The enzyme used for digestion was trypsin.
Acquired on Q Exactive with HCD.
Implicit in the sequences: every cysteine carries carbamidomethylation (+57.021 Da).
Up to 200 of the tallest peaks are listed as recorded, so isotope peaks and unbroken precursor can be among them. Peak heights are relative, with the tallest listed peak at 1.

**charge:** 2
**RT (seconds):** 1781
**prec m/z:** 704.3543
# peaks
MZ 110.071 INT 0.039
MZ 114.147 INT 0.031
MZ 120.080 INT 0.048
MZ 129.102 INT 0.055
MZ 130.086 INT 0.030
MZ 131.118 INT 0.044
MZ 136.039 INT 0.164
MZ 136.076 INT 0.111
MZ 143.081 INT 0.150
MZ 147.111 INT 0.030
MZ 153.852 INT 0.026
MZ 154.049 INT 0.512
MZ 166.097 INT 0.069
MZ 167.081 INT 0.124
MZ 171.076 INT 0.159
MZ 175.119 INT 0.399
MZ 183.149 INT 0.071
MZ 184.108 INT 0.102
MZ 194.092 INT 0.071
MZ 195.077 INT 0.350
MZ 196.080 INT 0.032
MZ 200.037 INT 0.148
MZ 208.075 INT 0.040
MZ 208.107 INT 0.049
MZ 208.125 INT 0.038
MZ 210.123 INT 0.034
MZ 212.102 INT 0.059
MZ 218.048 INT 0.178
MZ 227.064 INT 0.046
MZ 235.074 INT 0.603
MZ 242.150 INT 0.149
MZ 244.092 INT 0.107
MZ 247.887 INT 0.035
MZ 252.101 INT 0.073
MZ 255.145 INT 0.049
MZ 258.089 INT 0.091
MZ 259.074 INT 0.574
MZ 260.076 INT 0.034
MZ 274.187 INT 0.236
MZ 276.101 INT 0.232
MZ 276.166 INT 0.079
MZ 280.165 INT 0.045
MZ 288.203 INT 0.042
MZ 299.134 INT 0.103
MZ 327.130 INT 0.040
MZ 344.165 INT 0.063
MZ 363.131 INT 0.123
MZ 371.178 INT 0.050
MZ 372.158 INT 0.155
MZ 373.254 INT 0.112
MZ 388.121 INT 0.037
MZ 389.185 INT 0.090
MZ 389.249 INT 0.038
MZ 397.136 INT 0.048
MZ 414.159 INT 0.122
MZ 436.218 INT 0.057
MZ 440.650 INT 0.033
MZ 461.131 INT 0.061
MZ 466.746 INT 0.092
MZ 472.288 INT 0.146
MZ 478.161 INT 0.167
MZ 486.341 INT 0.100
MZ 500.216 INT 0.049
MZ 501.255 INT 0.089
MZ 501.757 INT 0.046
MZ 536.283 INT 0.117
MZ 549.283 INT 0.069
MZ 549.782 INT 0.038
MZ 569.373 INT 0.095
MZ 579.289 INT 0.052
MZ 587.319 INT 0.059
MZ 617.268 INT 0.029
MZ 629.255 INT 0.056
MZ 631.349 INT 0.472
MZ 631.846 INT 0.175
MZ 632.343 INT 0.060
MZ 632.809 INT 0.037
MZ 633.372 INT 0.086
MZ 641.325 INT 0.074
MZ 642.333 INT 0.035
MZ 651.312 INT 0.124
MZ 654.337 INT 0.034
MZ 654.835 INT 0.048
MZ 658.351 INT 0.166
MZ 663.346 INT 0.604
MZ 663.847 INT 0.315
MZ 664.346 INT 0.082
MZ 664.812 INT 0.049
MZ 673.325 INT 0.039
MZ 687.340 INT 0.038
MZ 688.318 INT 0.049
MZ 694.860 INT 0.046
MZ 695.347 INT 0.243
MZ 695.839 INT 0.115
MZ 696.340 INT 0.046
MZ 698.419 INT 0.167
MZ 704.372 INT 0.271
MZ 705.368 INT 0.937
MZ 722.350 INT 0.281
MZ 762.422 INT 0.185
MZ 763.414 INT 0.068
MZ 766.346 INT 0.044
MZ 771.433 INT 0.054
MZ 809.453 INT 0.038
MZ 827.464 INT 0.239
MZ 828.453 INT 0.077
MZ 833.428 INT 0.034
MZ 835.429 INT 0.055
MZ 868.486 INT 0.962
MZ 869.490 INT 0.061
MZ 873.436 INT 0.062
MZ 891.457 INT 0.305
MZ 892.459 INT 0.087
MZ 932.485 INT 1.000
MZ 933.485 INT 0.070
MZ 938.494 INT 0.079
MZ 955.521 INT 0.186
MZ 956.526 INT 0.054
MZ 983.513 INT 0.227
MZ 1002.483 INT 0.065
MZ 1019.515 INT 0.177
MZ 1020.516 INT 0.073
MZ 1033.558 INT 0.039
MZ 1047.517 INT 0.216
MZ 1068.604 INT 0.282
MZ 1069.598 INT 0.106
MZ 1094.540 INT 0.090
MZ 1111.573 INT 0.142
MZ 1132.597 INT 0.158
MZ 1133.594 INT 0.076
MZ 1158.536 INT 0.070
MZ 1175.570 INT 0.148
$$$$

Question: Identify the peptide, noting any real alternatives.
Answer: QM[Oxidation]LQEEM[Oxidation]LVVR (99%)

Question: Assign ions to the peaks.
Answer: 259.074 b2-17, 175.119 y1, 891.457 y7, 1068.604 y9-64, 695.347 parent-18^2, 827.464 y7-64, 274.187 y2, 276.101 b2, 955.521 y8-64, 762.422 y6, 1019.515 y8, 698.419 y6-64, 1132.597 y9, 372.158 b3-17, 695.839 parent-17^2, 373.254 y3, 1069.598 y9-64 isotope, 486.341 y4, 569.373 y5-64, 258.089 b2-18, 389.185 b3, 501.255 y8-18^2, 892.459 y7 isotope, 633.372 y5, 1133.594 y9 isotope, 1020.516 y8 isotope, 1002.483 y8-17, 873.436 y7-18, 212.102 b2-64, 629.255 b5-17, 956.526 y8-64 isotope, 371.178 b3-18, 500.216 b4-17, 696.340 parent-17^2 isotope, 501.757 y8-18^2 isotope, 260.076 b2-17 isotope